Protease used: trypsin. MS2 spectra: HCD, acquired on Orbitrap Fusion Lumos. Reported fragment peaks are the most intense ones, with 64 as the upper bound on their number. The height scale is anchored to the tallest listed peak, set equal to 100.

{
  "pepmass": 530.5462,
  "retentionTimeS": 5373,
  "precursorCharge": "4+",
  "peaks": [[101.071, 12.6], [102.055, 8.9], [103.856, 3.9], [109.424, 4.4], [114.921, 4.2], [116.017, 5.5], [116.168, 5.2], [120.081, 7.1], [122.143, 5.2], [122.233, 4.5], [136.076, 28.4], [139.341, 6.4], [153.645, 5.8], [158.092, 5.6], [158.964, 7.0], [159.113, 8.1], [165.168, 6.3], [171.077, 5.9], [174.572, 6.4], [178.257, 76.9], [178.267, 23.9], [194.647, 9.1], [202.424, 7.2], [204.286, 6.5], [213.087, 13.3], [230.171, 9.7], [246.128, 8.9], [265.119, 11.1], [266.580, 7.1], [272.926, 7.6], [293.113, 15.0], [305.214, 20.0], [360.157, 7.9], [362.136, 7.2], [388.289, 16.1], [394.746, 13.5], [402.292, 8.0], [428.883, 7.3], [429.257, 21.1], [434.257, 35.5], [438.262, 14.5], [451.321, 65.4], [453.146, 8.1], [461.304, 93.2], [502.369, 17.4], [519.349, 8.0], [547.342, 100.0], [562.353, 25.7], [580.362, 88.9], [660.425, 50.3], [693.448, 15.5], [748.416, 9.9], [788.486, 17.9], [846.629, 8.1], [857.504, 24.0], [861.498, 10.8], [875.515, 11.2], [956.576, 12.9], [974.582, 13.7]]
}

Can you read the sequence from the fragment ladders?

Precursor (4+) at m/z 530.5462: neutral mass 2118.156 Da.

y series, C-terminal end first, starting from the mass of water plus a proton (19.018):
y1 451.321: +432.303 = K(+304.21)
y2 580.362: +129.041 = E
y3 693.448: +113.086 = L/I
Remainder from the last y ion to MH+: 1425.71 = a gap, left open

Starting from a proton (1.007), the b series reads from the N-terminus:
b1 434.257: +433.250 = E with the terminal +304.21
b2 547.342: +113.085 = L/I
b3 660.425: +113.083 = L/I
b4 788.486: +128.061 = Q
b5 875.515: +87.029 = S
b6 974.582: +99.067 = V

Across the two ladders, b 974.582 to the complement of y 693.448: 452.14 = a gap, left open

So far the sequence reads (+304.21)-ELLQSV(452.14 Da)LEK(+304.21), with masses in place of the unread parts. I and L are not distinguished.

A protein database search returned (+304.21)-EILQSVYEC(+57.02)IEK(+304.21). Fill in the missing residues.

YEC(+57.02) accounts for the 452.14 gap (calc. 452.137).
Whole peptide: calculated 2118.153 Da, measured 2118.156.

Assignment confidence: near certain
Annotation: [(547.34, "b2+"), (580.36, "y2+"), (451.32, "y1+"), (660.43, "b3+"), (434.26, "b1+"), (136.08, "Y immonium"), (562.35, "y2-H2O+"), (857.50, "b5-H2O+"), (305.21, "whole tag"), (788.49, "b4+"), (693.45, "y3+"), (293.11, "internal-YE"), (974.58, "b6+"), (956.58, "b6-H2O+"), (101.07, "Q immonium"), (875.52, "b5+"), (265.12, "internal-YE-CO"), (102.06, "E immonium"), (453.15, "internal-YEC(+57.02)"), (519.35, "a2+")]